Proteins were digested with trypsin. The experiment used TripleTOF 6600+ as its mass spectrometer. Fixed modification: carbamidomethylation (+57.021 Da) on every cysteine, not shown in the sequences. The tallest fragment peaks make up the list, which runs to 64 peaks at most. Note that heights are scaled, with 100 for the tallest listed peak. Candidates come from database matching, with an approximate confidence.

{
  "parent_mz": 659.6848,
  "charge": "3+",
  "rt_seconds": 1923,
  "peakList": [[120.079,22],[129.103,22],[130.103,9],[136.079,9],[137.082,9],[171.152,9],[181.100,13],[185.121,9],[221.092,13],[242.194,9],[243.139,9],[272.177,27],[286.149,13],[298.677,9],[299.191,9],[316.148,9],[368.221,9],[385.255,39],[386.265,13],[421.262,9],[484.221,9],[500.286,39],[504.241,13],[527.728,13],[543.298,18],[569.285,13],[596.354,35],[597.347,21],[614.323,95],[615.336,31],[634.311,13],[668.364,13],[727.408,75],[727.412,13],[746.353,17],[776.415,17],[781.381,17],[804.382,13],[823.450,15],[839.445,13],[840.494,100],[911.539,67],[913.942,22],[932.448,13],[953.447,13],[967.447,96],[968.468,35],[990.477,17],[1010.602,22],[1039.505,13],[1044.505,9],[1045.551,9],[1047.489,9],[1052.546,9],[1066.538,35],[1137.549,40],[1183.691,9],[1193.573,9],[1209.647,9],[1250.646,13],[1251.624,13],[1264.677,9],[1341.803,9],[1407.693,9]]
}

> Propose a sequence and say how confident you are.
LGKGDYFGEVALLNDLPR
Probability: 0.99

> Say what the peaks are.
imm. F 120.079; imm. Y 136.079; y2 272.177; y3 385.255; b9^2 484.221; y4 500.286; b11^2 569.285; y5 614.323; b6 634.311; y6 727.408; b7 781.381; y7 840.494; y8 911.539; b9 967.447; y9 1010.602; b10 1066.538; b11 1137.549; b12 1250.646

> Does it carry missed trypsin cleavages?
The count is 1, after K3.

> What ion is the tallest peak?
m/z 840.494 corresponds to y7, i.e. the last 7 residues (LLNDLPR), charge 1+.

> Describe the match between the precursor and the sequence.
Using the theoretical m/z of 659.6862, one obtains an error of -2.1 ppm.

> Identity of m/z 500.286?
m/z: 500.286 | Ion: y4 | Description: the last 4 residues (DLPR), charge 1+